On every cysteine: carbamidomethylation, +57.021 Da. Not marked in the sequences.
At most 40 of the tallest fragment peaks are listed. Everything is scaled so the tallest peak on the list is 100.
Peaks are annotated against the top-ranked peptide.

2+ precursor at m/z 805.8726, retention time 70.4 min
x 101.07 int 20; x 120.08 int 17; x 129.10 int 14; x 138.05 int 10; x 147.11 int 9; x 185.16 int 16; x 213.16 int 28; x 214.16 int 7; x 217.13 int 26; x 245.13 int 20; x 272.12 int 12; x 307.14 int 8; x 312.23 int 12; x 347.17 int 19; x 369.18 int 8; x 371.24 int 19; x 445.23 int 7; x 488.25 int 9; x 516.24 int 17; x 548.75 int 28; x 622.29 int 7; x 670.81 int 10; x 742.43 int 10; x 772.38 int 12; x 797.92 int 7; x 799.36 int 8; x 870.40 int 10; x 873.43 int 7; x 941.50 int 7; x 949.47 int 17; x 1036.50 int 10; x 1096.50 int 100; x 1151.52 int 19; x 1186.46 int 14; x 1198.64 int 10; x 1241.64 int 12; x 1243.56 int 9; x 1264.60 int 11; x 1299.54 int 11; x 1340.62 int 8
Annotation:
y1 +K	147.11
y2 +C	307.14
y6	799.36
y7 +A	870.40
y9 +PE	1096.50
y9(2+)	548.75
y10 +F	1243.56
y10(2+)	622.29
y11 +P	1340.62
y11(2+)	670.81
a2	129.10
F immonium	120.08
Matches: {"VGNPFPEATYEVCK": "90%"}
PTMs: only the fixed ones
Calculated mass: 1609.7446 Da
Explained intensity: 38%
Bonds covered: 7 of 13

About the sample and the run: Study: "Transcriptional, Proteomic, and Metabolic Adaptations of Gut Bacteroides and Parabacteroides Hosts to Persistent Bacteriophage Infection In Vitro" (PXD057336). Cleavage enzyme: trypsin. Fragmentation: HCD; instrument: Orbitrap Exploris 480.